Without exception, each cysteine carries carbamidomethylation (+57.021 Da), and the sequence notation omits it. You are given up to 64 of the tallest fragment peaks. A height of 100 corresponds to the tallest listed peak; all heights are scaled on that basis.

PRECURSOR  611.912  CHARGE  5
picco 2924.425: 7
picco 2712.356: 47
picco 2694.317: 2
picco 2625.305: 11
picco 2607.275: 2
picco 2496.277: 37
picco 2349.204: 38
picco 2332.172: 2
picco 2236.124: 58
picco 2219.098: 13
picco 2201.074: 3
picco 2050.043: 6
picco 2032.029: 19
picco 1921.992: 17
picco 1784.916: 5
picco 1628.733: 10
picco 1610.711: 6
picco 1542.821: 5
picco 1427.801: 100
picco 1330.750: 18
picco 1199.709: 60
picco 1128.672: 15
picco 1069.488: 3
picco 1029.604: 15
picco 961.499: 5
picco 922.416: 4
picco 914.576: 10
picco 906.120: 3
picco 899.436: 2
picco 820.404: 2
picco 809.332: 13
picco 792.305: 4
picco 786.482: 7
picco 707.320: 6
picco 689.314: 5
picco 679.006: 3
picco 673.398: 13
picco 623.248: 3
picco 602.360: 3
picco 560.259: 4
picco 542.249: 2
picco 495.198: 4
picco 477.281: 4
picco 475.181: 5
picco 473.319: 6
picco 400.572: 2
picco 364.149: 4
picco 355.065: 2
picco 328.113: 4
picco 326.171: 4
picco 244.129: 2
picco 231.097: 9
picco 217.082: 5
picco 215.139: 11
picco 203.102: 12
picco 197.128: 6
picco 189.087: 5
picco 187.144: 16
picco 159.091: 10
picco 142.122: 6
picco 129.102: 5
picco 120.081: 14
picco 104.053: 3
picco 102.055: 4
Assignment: ITESEFLWQHNQDPMAVDKLAEGIRK
Confidence: 0.99
Competing matches: -
Theoretical neutral mass: 3054.5233 Da; Share of listed intensity explained: 91%; Bonds covered: 20 of 25; Taxon: Escherichia coli; Order taken from the database: I1-T2, N11-Q12, G23-K26
Matched peaks:
102.055,immonium E
104.053,immonium M
120.081,immonium F
129.102,y(1)-H2O
159.091,immonium W
187.144,a(2)
189.087,ES-CO internal
197.128,b(2)-H2O
203.102,TE-CO internal
215.139,b(2)
217.082,ES internal
231.097,TE internal
244.129,DK internal
326.171,b(3)-H2O
364.149,SEF internal
400.572,y(11)³⁺
473.319,y(4)
542.249,b(5)-H2O
560.259,b(5)
602.360,y(5)
673.398,y(6)
689.314,b(6)-H2O
707.320,b(6)
786.482,y(7)
820.404,b(7)
914.576,y(8)
961.499,y(17)²⁺
1029.604,y(9)
1128.672,y(10)
1199.709,y(11)
1330.750,y(12)
1427.801,y(13)
1542.821,y(14)
1610.711,b(13)-H2O
1628.733,b(13)
1784.916,y(16)
1921.992,y(17)
2032.029,y(18)-H2O
2050.043,y(18)
2219.098,y(19)-NH3
2236.124,y(19)
2332.172,y(20)-NH3
2349.204,y(20)
2496.277,y(21)
2625.305,y(22)
2694.317,y(23)-H2O
2712.356,y(23)
2924.425,y(25)-H2O

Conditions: This one is from Escherichia coli. Sample details: strain: chi1488 (minicell-producing); material: minicells (cell poles); extract: anti-GFP pull-down of MS2-GFP-bound RNA, on-bead tryptic digest. The proteins were cleaved with trypsin. Acquisition instrument: Q Exactive Plus. Multiply charged fragments may be listed at their singly charged m/z, since the data were charge-deconvoluted.